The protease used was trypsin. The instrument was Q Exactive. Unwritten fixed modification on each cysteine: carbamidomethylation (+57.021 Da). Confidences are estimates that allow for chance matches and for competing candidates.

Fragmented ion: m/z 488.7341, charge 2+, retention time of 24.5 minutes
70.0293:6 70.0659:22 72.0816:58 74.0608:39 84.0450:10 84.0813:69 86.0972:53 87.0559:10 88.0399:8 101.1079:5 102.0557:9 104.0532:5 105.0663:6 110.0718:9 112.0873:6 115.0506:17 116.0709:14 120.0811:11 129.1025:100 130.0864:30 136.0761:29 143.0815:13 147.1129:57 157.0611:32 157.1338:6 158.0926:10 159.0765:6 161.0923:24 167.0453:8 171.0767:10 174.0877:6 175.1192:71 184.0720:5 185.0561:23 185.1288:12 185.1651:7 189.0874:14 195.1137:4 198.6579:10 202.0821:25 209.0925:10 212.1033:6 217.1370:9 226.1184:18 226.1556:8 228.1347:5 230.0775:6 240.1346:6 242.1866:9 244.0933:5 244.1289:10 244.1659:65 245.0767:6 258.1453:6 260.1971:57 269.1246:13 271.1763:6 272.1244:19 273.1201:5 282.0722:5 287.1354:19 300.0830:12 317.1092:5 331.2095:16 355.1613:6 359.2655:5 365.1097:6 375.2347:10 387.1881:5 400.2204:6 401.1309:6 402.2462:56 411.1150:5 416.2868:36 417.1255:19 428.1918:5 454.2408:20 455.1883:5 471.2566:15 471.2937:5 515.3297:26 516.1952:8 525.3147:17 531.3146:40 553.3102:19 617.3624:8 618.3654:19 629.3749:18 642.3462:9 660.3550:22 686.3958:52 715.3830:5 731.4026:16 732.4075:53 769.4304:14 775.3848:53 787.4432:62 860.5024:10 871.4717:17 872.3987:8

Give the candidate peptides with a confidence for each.
SNDEDGVLK
Estimated confidence: 0.99

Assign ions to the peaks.
- y1-H2O, 129.1025
- Imm-K-NH3, 84.0813
- Imm-V, 72.0816
- y1, 147.1129
- y2, 260.1971
- y7, 775.3848
- Imm-L/I, 86.0972
- y5, 531.3146
- y4, 416.2868
- y1-NH3, 130.0864
- b2, 202.0821
- b2-NH3, 185.0561
- y6, 660.3550
- internal-DGV, 272.1244
- internal-DEDG, 417.1255
- b3-NH3, 300.0830
- Imm-E-H2O, 84.0450
- Imm-N, 87.0559
- Imm-E, 102.0557
- y2-H2O, 242.1866
- y6-H2O, 642.3462
- y8-NH3, 872.3987
- Imm-D, 88.0399
- a2, 174.0877
- y3, 359.2655
- b2-H2O, 184.0720
- b3, 317.1092
- Imm-K, 101.1079
Another precursor seems to contribute: TSTGNIAGVR, 2+, precursor 488.27. Ions: y1 175.1192, b2 189.0874, y3 331.2095, y4 402.2462, y5 515.3297, y6 629.3749, y7 686.3958, y8 787.4432